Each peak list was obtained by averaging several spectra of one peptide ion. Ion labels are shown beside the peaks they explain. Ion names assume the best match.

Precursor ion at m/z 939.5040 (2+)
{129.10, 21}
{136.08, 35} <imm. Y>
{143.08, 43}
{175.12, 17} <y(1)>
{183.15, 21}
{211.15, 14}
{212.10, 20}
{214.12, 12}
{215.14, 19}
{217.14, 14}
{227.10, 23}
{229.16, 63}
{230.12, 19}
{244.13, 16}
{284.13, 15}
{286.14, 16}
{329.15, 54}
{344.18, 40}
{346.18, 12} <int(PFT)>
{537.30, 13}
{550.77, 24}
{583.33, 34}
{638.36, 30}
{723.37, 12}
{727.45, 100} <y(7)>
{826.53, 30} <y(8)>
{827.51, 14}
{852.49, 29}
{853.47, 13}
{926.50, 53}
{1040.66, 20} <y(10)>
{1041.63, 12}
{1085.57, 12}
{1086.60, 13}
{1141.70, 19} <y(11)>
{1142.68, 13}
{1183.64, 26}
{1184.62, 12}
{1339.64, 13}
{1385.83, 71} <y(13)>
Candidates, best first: {"VAD(+43.99)YPFTTLVPSLGVVR": 0.90}
Modifications: carboxylation on D3
Calculated monoisotopic mass: 1876.9935 Da
Bond coverage: 6 of 16

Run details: Sample: Escherichia coli. Fragmentation: HCD.